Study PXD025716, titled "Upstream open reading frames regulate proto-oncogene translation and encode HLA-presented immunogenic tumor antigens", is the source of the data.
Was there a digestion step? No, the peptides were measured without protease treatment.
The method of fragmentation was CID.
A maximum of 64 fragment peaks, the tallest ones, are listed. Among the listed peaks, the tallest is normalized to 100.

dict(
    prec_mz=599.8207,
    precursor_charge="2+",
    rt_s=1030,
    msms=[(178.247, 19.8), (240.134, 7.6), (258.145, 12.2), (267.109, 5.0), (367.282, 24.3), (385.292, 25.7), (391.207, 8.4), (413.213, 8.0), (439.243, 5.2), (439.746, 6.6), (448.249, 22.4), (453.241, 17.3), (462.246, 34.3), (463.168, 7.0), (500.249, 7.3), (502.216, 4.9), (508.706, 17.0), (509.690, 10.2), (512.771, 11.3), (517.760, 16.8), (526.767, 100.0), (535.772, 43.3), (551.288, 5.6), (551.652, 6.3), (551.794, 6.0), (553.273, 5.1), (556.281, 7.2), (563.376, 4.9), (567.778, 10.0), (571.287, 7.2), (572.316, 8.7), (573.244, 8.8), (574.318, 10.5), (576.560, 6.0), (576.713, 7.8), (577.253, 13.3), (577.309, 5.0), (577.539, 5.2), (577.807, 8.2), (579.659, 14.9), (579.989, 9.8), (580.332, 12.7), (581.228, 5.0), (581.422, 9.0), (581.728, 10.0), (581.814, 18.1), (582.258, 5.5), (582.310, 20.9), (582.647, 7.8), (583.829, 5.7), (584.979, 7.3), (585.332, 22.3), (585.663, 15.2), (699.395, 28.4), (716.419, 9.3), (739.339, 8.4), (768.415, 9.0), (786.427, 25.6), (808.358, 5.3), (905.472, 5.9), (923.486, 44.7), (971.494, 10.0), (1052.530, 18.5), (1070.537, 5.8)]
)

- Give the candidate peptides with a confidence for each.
  ARLTWASHEK, probability 99%

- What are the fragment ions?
  413.213 y3
500.249 y4
571.287 y5
971.494 y8
699.395 b6
786.427 b7
923.486 b8
462.246 b8(2+)
1052.530 b9
526.767 b9(2+)
258.145 y2-H2O
553.273 y5-H2O
768.415 b7-H2O
905.472 b8-H2O
453.241 b8-H2O(2+)
517.760 b9-H2O(2+)
267.109 HE internal

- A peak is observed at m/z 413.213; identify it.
  m/z 413.213 represents y3, namely the last 3 residues (HEK), charge 1+.

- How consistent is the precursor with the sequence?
  The deviation from the calculated m/z of 599.8200 is +1.2 ppm.

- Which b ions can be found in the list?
  b6, b7, b8 and b9.

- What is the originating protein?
  Protein S100-A9 (S100A9, P06702), residues 84 to 93.